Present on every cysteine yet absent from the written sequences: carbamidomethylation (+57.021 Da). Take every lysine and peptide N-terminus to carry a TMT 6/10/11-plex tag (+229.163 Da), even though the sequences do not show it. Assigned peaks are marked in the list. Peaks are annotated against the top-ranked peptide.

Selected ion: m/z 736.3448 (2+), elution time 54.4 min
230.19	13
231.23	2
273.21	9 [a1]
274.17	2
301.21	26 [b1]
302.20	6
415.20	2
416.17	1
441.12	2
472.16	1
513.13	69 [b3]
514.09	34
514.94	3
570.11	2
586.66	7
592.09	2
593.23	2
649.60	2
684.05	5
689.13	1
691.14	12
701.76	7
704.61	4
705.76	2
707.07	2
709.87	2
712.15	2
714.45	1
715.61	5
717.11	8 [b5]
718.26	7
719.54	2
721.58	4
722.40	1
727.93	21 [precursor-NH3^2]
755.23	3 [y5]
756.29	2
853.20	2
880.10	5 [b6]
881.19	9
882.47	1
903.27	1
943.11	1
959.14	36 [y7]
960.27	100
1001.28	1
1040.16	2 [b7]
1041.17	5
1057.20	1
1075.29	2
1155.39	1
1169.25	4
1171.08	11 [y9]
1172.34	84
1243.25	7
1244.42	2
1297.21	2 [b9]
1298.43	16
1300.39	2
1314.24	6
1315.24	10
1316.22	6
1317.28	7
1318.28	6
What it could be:
1. APDGFYCQER, 99%
Formula: C61[13C]4H95N16[15N]O20S | Calculated monoisotopic mass: 1470.6765 Da | Protein match: Proton-associated sugar transporter A (Slc45a1, Q8BIV7) | Position in protein: 411-420 | Organism: Mus musculus

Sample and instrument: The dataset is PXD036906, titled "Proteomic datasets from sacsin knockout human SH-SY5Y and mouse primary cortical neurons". The sample is from Mus musculus. Proteins were digested with trypsin. Fragmented by CID. Fragment masses are of low resolution, good to about 0.5 m/z.